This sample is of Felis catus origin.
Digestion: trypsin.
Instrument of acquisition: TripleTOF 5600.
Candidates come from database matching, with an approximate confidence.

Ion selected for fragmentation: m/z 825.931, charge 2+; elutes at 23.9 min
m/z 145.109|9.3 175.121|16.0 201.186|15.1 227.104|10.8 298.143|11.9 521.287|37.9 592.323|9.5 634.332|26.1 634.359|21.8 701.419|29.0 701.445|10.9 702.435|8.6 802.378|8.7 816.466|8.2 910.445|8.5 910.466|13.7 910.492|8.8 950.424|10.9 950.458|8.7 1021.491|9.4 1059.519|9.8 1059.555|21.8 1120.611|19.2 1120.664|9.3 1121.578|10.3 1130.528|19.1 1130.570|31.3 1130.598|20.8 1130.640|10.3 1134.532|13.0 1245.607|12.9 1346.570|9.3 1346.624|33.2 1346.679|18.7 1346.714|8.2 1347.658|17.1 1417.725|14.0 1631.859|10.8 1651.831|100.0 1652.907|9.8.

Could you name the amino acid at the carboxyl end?
The residue is arginine (R).

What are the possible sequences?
{"(itraq8)-TDAGGEDAILQTR": 0.99}

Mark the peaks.
mz,ion
175.121,y1
701.419,y6
816.466,y7
1059.555,y10
1130.570,y11
1245.607,y12
521.287,b2
592.323,b3
950.424,b7
1021.491,b8